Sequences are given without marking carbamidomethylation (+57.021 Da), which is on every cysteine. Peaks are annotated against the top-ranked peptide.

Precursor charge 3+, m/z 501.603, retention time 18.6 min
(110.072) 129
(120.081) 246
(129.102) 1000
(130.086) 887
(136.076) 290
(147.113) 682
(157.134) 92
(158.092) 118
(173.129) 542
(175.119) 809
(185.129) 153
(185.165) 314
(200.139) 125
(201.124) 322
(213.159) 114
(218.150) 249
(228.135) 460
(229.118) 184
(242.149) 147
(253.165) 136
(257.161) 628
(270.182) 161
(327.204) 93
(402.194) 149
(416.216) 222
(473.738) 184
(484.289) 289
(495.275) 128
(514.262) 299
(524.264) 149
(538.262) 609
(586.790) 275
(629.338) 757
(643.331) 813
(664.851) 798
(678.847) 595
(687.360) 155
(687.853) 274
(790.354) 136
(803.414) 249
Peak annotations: y(1) +K at 147.11, y(2) +A at 218.15, y(8)^2 at 495.28, b(4) at 514.26, b(7)^2 +FER at 473.74, b(8)^2 +E at 538.26, b(9)^2 +P at 586.79, b(10)^2 +L at 643.33, b(11)^2 +A at 678.85, y(1)-18 at 129.10, y(1)-17 at 130.09, y(2)-18 at 200.14, y(2)-17 at 201.12, b(2)-17 at 253.17, imm. F at 120.08
Sequence: LREDFEREPLAK [99%]
Molecular formula: C66H107N19O21
Calculated mass: 1501.7889 Da
Intensity explained: 47%
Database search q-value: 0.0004
Protein: Uncharacterized protein (MXAN_4011, Q1D582)
Species: Myxococcus xanthus
Stretches of unproven order: L1-D4, F5-R7

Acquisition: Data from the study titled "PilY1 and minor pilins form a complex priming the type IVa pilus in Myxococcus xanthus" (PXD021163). Source organism: Myxococcus xanthus DK 1622. Conditions of this sample: strain: DK1622 derivative. Digestion: trypsin. Recorded on Q Exactive.